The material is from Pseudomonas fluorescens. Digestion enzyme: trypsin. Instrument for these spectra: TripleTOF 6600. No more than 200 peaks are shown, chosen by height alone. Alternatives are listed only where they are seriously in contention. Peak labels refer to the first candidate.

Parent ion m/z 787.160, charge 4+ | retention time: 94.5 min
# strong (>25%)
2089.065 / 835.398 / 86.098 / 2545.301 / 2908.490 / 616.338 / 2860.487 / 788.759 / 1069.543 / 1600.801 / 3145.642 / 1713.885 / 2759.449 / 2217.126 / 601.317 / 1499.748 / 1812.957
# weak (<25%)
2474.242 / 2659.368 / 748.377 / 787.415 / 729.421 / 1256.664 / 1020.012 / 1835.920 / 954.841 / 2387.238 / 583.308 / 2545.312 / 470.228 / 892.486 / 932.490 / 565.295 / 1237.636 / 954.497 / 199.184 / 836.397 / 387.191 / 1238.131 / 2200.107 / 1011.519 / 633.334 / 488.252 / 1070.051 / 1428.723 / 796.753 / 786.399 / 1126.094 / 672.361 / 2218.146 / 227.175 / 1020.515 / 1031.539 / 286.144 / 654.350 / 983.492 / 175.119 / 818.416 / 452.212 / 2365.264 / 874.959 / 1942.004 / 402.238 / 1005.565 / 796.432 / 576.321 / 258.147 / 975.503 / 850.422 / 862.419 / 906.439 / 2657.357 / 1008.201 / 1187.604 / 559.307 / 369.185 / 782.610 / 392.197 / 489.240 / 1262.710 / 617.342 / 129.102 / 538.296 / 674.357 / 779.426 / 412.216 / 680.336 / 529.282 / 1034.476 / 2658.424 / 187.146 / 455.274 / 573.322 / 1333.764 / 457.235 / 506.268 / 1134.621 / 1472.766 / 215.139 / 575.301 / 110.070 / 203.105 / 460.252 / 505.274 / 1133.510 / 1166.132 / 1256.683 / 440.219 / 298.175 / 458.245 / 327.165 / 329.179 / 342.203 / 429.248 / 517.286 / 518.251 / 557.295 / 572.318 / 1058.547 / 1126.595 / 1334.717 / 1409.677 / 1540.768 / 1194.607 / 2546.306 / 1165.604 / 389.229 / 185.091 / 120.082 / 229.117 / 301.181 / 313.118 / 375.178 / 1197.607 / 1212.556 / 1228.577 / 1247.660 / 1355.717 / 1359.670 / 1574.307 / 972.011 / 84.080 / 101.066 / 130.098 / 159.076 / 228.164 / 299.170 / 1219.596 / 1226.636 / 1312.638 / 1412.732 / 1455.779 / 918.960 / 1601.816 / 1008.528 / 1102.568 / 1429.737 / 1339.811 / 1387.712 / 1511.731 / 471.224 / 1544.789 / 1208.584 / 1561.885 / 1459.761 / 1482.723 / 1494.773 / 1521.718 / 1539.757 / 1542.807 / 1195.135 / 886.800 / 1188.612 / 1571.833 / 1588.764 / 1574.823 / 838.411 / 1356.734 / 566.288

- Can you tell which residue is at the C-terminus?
  The residue is arginine (R).

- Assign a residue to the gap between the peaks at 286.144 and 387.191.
  The spacing comes out at 101.047. That corresponds to threonine (T), residue mass 101.048.

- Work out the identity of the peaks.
  175.119 (y1); 1256.664 (y11); 1428.723 (y13); 1499.748 (y14); 1600.801 (y15); 1713.885 (y16); 1812.957 (y17); 1942.004 (y18); 2089.065 (y19); 2217.126 (y20); 1165.604 (y21++); 2387.238 (y22); 2474.242 (y23); 1237.636 (y23++); 2545.301 (y24); 2658.424 (y25); 886.800 (y25+++); 2759.449 (y26); 2860.487 (y27); 286.144 (b3); 387.191 (b4); 601.317 (b6); 672.361 (b7); 983.492 (y8-NH3); 1482.723 (y14-NH3); 2200.107 (y20-NH3); 470.228 (b5-H2O); 583.308 (b6-H2O); 654.350 (b7-H2O); 1187.604 (b12-NH3); 258.147 (a3); 573.322 (a6); 159.076 (internal-AS); 187.146 (internal-IT-CO); 215.139 (internal-IT); 229.117 (internal-EV); 299.170 (internal-GLQ); 342.203 (internal-EVL); 84.080 (immonium K-NH3); 86.098 (immonium L/I); 120.082 (immonium F); 1188.612 (b12-NH3 M+1); 1238.131 (y23++ M+1); 1429.737 (y13 M+1); 1601.816 (y15 M+1); 2218.146 (y20 M+1); 2546.306 (y24 M+1)

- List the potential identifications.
  DGITTLASGLQFEVLTAGDGAKPTREDQVR (confidence 0.99)

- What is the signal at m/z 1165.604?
  The ion y21++ gives the peak at m/z 1165.604; it corresponds to the last 21 residues (LQFEVLTAGDGAKPTREDQVR), charge 2+.